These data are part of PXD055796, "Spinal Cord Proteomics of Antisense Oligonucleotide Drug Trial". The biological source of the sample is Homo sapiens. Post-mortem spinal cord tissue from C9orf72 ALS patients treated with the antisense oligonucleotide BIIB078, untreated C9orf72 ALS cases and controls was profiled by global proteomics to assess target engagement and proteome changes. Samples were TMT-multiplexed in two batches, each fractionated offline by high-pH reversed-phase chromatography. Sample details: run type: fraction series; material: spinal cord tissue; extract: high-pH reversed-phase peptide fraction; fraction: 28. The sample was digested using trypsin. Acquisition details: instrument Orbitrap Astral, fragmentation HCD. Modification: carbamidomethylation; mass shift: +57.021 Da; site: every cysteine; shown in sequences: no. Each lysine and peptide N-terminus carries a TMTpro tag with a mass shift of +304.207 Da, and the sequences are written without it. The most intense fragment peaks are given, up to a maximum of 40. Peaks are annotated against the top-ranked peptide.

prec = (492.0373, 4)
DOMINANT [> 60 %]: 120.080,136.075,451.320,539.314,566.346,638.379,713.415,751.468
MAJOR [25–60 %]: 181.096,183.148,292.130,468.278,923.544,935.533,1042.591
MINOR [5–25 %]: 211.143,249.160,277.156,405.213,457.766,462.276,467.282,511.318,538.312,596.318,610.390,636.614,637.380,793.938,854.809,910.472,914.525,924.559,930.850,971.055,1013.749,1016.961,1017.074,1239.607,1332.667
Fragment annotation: y1 +K at 451.32, y2 +D at 566.35, y3 +F at 713.42, y5 +PL at 923.54, y5^2 at 462.28, b1 +Y at 468.28, b2 +A at 539.31, b3 +V at 638.38, b4 +L at 751.47, b5 +Y at 914.53, b6 +Q at 1042.59, a2 at 511.32, a3 at 610.39, int(PL-CO) at 183.15, int(PL) at 211.14, int(LY-CO) at 249.16, int(LY) at 277.16, int(YQ) at 292.13, int(LYQ) at 405.21, F immonium at 120.08, Y immonium at 136.08
Putative peptide: YAVLYQPLFDK
Match confidence: 99%
Next best: n/a
Mods: only the fixed ones | Theoretical neutral mass: 1964.1268 Da | Explained intensity: 76% | Bond coverage: 9 of 10 | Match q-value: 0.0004 | Taxon: Homo sapiens | Precursor neutral mass: 1964.120 Da | Residues the ladder does not order: P7-L8